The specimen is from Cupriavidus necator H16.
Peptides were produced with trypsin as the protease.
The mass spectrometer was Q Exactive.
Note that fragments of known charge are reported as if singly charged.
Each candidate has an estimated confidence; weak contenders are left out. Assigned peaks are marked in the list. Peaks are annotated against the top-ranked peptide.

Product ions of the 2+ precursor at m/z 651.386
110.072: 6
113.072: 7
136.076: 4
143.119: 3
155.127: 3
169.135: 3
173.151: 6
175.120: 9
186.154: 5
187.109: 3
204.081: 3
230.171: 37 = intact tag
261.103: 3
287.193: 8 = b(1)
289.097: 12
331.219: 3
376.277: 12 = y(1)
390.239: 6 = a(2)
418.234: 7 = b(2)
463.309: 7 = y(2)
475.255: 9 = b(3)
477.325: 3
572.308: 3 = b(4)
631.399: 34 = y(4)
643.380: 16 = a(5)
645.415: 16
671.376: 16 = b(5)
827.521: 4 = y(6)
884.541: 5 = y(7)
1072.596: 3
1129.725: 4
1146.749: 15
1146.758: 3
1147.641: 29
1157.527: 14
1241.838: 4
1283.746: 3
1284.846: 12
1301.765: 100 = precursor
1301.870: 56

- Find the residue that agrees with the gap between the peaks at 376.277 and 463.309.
  Gap 87.032: serine (S), residue mass 87.032.

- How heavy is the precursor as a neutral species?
  1300.757 Da, the result of (m/z minus 1.00728) times 2.

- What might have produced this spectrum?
  (tmt)-GMGPVPASK(tmt)
Posterior probability: 0.99

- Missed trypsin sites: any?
  No.